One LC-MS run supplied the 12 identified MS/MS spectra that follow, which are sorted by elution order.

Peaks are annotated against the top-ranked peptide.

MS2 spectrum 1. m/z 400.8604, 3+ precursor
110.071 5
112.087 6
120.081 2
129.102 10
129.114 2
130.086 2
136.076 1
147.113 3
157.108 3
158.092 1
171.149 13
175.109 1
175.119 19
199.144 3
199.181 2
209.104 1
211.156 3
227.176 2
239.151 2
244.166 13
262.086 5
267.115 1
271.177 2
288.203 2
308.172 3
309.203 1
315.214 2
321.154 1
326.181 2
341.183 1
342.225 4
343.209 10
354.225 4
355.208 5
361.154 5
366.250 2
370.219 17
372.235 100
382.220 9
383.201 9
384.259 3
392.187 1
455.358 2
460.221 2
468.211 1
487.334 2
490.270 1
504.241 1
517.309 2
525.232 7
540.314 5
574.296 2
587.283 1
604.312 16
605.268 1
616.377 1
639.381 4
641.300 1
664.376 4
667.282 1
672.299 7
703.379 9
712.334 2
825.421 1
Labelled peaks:
  110.07 immonium H
  112.09 immonium R-NH3
  129.11 immonium R
  157.11 y(1)-H2O
  158.09 y(1)-NH3
  175.12 y(1)
  321.15 y(5)++
  504.24 y(4)
  641.30 y(5)
  712.33 y(6)
  825.42 y(7)
Match: VM(+15.99)ELAHEEAR (90%)
Probable second peptide in the scan: VVNM(+15.99)VPK/2 at m/z 401.73, with y(1) 147.11, b(2) 199.14, y(2) 244.17, b(4) 460.22, y(4) 490.27, y(5) 604.31, y(6) 703.38

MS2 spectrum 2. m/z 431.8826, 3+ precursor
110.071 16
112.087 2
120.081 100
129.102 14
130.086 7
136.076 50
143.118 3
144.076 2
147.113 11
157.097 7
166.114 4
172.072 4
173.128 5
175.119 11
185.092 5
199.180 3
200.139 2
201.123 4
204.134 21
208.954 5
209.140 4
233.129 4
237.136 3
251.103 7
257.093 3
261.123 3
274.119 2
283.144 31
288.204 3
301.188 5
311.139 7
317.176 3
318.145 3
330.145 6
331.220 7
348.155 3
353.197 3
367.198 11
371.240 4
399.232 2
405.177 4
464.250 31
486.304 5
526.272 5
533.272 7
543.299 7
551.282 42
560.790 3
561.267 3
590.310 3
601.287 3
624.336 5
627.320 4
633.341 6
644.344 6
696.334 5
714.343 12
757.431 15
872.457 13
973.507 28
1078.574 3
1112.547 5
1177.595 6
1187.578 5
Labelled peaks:
  110.07 immonium H
  120.08 immonium F
  129.10 y(1)-H2O
  130.09 y(1)-NH3
  147.11 y(1)
  204.13 y(2)
  233.13 a(2)
  261.12 b(2)
  301.19 y(3)
Match: LM(+15.99)HSM(+15.99)LFTPGK (90%)
Probable second peptide in the scan: NGFTDITPDRR/3 at m/z 431.22, with b(2) 172.07, y(1) 175.12, y(2) 331.22, y(4) 543.30, y(5) 644.34, y(6) 757.43, y(7) 872.46, y(8) 973.51, y(10) 1177.60

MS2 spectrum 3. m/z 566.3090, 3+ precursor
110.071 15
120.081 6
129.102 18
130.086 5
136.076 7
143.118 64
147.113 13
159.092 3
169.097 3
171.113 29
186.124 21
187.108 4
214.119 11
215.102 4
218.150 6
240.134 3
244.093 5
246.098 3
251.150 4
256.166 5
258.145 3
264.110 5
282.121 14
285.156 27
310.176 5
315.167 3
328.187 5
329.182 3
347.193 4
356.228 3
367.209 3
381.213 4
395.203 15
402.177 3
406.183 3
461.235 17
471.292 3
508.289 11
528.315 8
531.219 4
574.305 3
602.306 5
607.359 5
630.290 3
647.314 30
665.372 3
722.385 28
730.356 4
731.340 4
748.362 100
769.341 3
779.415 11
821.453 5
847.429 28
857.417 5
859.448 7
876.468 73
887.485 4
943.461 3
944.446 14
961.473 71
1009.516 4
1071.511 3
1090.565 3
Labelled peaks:
  110.07 immonium H
  129.10 y(1)-H2O
  130.09 y(1)-NH3
  147.11 y(1)
  258.15 y(2)-NH3
  264.11 b(3)-H2O
  282.12 b(3)
  328.19 LVD internal
  356.23 y(3)-H2O
  367.21 a(4)
  395.20 b(4)
  406.18 PGGHG internal
  471.29 y(4)
  508.29 b(5)
  528.32 y(5)
  607.36 b(6)
  665.37 y(6)
  722.39 b(7)
  779.42 y(8)
  821.45 b(8)
  859.45 y(9)-NH3
  876.47 y(9)
  1090.57 y(11)
Match: GSHLLVDVPGGHGPVQK (99%)

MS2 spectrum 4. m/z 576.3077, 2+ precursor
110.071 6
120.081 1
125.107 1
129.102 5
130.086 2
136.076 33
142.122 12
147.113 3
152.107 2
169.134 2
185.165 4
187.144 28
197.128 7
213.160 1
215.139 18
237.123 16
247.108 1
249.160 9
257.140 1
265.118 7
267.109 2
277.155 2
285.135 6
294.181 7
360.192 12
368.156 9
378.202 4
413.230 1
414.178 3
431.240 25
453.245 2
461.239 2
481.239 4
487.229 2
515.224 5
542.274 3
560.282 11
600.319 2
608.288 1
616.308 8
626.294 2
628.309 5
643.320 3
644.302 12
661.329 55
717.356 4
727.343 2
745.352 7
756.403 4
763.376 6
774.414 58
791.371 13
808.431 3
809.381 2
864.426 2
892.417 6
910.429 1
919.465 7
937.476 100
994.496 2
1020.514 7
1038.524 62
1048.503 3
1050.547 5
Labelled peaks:
  110.07 immonium H
  120.08 immonium F
  129.10 y(1)-H2O
  130.09 y(1)-NH3
  136.08 immonium Y
  147.11 y(1)
  187.14 a(2)
  197.13 b(2)-H2O
  215.14 b(2)
  237.12 TY-CO internal
  247.11 TY-H2O internal
  257.14 HF-CO internal
  265.12 TY internal
  267.11 EH internal
  277.16 y(2)-NH3
  285.14 HF internal
  294.18 y(2)
  360.19 b(3)-H2O
  368.16 TEH internal
  378.20 b(3)
  413.23 y(3)-H2O
  414.18 EHF internal
  431.24 y(3)
  481.24 LTEH internal
  515.22 TEHF internal
  542.27 y(4)-H2O
  560.28 y(4)
  643.32 y(5)-H2O
  644.30 y(5)-NH3
  661.33 y(5)
  756.40 y(6)-H2O
  774.41 y(6)
  919.47 y(7)-H2O
  937.48 y(7)
  1020.51 y(8)-H2O
  1038.52 y(8)
Match: ITYLTEHFK (99%)

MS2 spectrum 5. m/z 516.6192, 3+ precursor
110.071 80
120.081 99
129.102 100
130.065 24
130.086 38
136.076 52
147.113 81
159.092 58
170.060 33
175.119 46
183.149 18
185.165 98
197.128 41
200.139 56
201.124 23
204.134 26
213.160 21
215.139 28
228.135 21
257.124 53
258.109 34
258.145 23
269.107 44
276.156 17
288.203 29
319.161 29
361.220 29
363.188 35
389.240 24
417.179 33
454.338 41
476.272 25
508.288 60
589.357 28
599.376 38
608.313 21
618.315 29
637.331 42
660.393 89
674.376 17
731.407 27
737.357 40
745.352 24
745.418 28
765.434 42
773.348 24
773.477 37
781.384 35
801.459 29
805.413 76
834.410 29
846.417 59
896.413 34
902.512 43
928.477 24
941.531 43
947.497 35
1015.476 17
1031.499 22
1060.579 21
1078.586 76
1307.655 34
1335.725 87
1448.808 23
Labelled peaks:
  120.08 immonium F
  175.12 y(1)
  361.22 y(3)
  454.34 b(4)
  508.29 y(4)
  637.33 y(5)
  781.38 y(7)
  896.41 y(8)
Match: KILVPTDGSEFSVR (90%)
Probable second peptide in the scan: GAEIALITDK/2 at m/z 515.79, with y(1) 147.11, b(3) 258.11, y(3) 363.19, y(4) 476.27, y(5) 589.36, y(6) 660.39, y(7) 773.48

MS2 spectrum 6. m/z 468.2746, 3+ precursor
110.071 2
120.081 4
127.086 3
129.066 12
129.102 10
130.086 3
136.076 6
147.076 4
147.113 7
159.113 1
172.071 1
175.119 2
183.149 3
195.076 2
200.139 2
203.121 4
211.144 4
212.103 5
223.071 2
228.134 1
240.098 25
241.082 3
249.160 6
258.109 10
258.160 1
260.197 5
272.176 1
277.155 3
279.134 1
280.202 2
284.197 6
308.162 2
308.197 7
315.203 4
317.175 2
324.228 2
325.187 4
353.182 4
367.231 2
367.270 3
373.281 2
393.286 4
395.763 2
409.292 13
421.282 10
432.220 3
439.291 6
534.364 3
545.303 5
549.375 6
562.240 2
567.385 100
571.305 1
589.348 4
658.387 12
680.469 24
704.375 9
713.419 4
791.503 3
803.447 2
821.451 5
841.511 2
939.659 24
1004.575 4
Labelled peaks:
  129.10 y(1)-H2O
  130.09 y(1)-NH3
  136.08 immonium Y
  147.11 y(1)
  200.14 y(2)-H2O
  258.16 a(2)
  315.20 y(3)
  713.42 y(7)
  841.51 y(8)
  1004.58 y(9)
Match: VWIYKGEVLPAK (90%)

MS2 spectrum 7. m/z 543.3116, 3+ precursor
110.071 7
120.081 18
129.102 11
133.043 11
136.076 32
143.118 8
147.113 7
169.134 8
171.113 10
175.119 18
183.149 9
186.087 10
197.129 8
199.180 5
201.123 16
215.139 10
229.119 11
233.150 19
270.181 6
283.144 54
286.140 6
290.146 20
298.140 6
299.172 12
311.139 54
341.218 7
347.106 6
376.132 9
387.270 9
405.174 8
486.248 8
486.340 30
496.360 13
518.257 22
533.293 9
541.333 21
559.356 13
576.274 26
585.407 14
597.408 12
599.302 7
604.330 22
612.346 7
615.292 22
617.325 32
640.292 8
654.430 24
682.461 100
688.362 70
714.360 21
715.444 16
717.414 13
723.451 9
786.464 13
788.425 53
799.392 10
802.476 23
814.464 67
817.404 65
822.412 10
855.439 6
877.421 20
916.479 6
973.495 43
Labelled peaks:
  129.10 y(1)-H2O
  133.04 immonium C(cam)
  147.11 y(1)
  496.36 b(4)
  533.29 y(5)
  597.41 b(5)
  604.33 y(6)
  654.43 b(6)
  717.41 y(7)
  786.46 a(7)
  814.46 b(7)
Match: RILITGC(+57.02)PLAGVTEK (90%)
Probable second peptide in the scan: LGVEAVLDDR/2 at m/z 543.79, with b(2) 171.11, y(1) 175.12, b(3) 270.18, y(2) 290.15, y(3) 405.17, y(4) 518.26, y(5) 617.33, y(6) 688.36, y(7) 817.40, y(8) 916.48, y(9) 973.50

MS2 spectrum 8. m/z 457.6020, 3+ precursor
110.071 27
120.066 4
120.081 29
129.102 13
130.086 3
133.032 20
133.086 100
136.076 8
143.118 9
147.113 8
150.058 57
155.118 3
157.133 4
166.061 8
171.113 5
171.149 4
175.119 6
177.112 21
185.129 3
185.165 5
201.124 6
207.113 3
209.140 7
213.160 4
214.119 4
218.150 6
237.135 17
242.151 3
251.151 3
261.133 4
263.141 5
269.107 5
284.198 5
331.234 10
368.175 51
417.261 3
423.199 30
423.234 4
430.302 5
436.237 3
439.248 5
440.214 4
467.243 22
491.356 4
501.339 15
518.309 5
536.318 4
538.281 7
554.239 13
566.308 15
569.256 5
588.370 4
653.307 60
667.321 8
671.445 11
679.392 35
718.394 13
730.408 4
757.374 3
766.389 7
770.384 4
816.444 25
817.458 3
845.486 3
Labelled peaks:
  129.10 y(1)-H2O
  130.09 y(1)-NH3
  147.11 y(1)
  201.12 y(2)-NH3
  218.15 y(2)
  331.23 y(3)
  430.30 y(4)
  440.21 b(4)-H2O
  501.34 y(5)
  569.26 b(5)-H2O
  671.45 y(7)
  757.37 b(7)
Match: EKAEELGLAVLAK (90%)

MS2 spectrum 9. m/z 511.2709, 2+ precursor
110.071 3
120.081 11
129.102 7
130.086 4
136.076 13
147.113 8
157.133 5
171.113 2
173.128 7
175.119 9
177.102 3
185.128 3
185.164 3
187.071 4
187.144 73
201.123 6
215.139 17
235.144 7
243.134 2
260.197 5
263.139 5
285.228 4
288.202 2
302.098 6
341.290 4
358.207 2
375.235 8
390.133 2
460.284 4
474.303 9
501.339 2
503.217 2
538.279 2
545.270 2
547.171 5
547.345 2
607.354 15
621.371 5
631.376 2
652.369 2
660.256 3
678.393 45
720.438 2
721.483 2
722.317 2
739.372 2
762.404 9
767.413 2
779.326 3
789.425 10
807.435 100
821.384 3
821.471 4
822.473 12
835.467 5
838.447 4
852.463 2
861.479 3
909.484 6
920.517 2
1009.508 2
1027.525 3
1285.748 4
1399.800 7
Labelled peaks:
  120.08 immonium F
  175.12 y(1)
  187.07 b(2)
  288.20 y(2)
  302.10 b(3)
  460.28 y(4)
  607.35 y(5)
  720.44 y(6)
  835.47 y(7)
Match: ADDIFTAIR (90%)
Probable second peptide in the scan: TLEGFVSLR/2 at m/z 511.29, with b(2) 215.14, y(3) 375.24, y(4) 474.30, y(5) 621.37, y(6) 678.39, y(7) 807.44, y(8) 920.52

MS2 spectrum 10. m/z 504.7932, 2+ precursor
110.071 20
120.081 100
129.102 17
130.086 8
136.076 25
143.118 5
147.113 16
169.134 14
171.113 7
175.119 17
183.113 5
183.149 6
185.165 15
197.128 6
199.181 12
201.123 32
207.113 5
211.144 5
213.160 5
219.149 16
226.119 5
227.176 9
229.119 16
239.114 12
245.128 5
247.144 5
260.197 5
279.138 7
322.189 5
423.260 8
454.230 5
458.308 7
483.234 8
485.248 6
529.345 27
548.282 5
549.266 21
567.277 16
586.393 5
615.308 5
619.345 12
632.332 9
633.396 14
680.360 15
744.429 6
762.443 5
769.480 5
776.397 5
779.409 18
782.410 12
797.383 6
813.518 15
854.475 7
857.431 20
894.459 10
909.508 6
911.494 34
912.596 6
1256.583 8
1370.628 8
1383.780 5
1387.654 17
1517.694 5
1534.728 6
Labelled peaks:
  120.08 immonium F
  129.10 y(1)-H2O
  130.09 y(1)-NH3
  136.08 immonium Y
  147.11 y(1)
  219.15 a(2)
  247.14 b(2)
  260.20 y(2)
  423.26 y(3)
  633.40 y(5)
  744.43 y(6)-H2O
  762.44 y(6)
  909.51 y(7)
Match: VFEPIYLK (99%)

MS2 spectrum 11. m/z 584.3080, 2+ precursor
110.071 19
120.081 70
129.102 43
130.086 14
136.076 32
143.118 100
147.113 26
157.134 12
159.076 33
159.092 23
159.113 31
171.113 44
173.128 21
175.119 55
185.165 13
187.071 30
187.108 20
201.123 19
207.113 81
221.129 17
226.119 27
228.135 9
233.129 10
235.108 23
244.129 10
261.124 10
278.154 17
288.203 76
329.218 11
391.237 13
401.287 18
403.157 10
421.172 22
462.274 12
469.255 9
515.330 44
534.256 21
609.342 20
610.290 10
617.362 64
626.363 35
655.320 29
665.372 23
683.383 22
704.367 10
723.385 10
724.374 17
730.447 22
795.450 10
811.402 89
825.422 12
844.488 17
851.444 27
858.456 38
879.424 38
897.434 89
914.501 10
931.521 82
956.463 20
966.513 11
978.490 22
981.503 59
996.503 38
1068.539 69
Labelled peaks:
  120.08 immonium F
  129.10 y(1)-H2O
  130.09 y(1)-NH3
  147.11 y(1)
  159.11 a(2)
  187.11 b(2)
  226.12 b(3)-H2O
  244.13 b(3)
  261.12 y(2)-NH3
  278.15 y(2)
  391.24 y(3)
  421.17 SDFA internal
  462.27 y(4)
  609.34 y(5)
  724.37 y(6)
  811.40 y(7)
  981.50 y(9)
  1068.54 y(10)
Match: VSGISDFALMK (99%)
Probable second peptide in the scan: SFSNITLDLR/2 at m/z 583.32, with y(1) 175.12, b(2) 235.11, y(2) 288.20, y(5) 617.36, y(6) 730.45, y(7) 844.49, y(8) 931.52

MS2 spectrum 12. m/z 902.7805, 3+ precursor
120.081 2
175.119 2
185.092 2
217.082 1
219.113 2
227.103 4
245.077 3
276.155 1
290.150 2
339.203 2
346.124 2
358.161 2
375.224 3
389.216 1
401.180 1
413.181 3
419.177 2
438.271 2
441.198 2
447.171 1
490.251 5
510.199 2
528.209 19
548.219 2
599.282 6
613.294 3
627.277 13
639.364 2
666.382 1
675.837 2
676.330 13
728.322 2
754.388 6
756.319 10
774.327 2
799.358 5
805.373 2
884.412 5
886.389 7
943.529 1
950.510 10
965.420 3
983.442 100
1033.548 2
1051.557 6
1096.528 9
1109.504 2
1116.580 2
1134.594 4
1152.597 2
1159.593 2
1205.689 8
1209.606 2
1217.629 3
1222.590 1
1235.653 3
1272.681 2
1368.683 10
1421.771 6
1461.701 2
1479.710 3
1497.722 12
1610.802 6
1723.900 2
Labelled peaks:
  120.08 immonium F
  175.12 y(1)
  185.09 PS internal
  217.08 TD internal
  219.11 b(2)
  245.08 DE internal
  290.15 b(3)
  346.12 TDE internal
  358.16 DEL internal
  389.22 b(4)
  419.18 TTTD internal
  447.17 TTDE internal
  613.29 y(5)
  639.36 b(6)
  675.84 b(13)-H2O++
  754.39 b(7)
  799.36 y(7)
  886.39 y(8)
  950.51 b(9)
  983.44 y(9)
  1033.55 b(10)-H2O
  1051.56 b(10)
  1096.53 y(10)
  1134.59 b(11)-H2O
  1152.60 b(11)
  1209.61 y(11)
  1368.68 b(13)
  1479.71 b(14)-H2O
  1497.72 b(14)
  1610.80 b(15)
  1723.90 b(16)
Match: FAAVIHDPVTTTDELIPSGETSSYR (99%)

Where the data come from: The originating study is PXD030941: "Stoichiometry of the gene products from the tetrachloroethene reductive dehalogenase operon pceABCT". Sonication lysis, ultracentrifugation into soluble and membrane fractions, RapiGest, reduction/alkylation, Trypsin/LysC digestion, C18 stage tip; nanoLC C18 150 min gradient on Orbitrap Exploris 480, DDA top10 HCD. Protease for the digest: trypsin. The instrument used was Orbitrap Exploris 480.